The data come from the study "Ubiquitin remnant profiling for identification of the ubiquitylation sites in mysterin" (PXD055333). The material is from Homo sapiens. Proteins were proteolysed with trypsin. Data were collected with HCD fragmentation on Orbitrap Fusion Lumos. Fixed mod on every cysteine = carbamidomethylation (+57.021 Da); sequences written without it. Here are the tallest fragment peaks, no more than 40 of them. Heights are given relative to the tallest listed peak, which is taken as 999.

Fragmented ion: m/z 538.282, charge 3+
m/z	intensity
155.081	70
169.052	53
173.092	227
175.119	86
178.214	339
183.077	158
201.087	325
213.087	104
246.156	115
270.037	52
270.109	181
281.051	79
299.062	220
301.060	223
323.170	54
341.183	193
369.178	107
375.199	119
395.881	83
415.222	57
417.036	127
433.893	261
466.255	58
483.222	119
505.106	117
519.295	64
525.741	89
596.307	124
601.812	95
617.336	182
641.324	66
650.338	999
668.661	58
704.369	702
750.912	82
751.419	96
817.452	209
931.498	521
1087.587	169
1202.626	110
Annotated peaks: a2 (173.09), y1 (175.12), b2-18 (183.08), b2 (201.09), PD internal (213.09), y2 (246.16), PDG internal (270.11), PDGV internal (369.18), y3 (375.20), y11^3 (433.89), y7^2 (466.26), PDGVN internal (483.22), PDGVNI internal (596.31), y10^2 (601.81), y4 (617.34), y11-18^2 (641.32), y11^2 (650.34), y5 (704.37), y6 (817.45), y7 (931.50), y9 (1087.59), y10 (1202.63)
Candidate: EALPDGVNISK(+114.04)EAR
Probability: 0.99
Elemental formula: C67H113N21O25; Share of listed intensity explained: 71%; Bond coverage: 11 of 13; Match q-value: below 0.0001; Protein: DNA polymerase epsilon subunit 3 (POLE3, Q9NRF9); Species: Homo sapiens; Measured neutral mass: 1611.824 Da